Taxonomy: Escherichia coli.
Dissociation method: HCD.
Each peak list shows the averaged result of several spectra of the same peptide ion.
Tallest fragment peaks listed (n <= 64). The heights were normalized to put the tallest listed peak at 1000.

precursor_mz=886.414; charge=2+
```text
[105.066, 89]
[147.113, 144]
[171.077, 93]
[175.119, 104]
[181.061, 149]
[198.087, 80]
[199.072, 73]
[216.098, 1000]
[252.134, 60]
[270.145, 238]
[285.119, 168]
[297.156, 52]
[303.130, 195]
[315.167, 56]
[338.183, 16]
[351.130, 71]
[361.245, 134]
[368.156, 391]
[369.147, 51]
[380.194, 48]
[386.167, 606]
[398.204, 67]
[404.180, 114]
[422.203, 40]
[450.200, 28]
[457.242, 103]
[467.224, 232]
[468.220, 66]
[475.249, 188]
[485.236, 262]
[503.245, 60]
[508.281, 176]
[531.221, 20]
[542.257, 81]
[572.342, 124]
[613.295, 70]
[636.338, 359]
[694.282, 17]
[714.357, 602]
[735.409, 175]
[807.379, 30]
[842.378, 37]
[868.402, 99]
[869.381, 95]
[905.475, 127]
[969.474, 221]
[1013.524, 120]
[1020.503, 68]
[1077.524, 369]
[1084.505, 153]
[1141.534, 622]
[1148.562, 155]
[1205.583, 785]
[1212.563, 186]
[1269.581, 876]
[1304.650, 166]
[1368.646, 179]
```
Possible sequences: {"SQSTVGAGDSM(+15.99)VGAM(+15.99)TLK": "99%"}
Modifications: oxidation on M11 and oxidation on M15 | Formula: C70H122N20O29S2 | Calculated mass: 1770.8128 Da | Intensity explained: 73% | Bond coverage: 13 of 17 | Taxon: Escherichia coli
Peak labels:
147.113 → y1
198.087 → b2-18
199.072 → b2-17
216.098 → b2
285.119 → b3-18
303.130 → b3
361.245 → y3
386.167 → b4-18
404.180 → b4
475.249 → a5
485.236 → y9^2+
503.245 → b5
508.281 → y4
542.257 → b6-18
572.342 → y6-64
613.295 → b7-18
636.338 → y6
735.409 → y7
905.475 → y9-64
969.474 → y9
1020.503 → y10-64
1077.524 → y11-64
1084.505 → y10
1141.534 → y11
1148.562 → y12-64
1205.583 → y13-64
1212.563 → y12
1269.581 → y13
1304.650 → y14-64
1368.646 → y14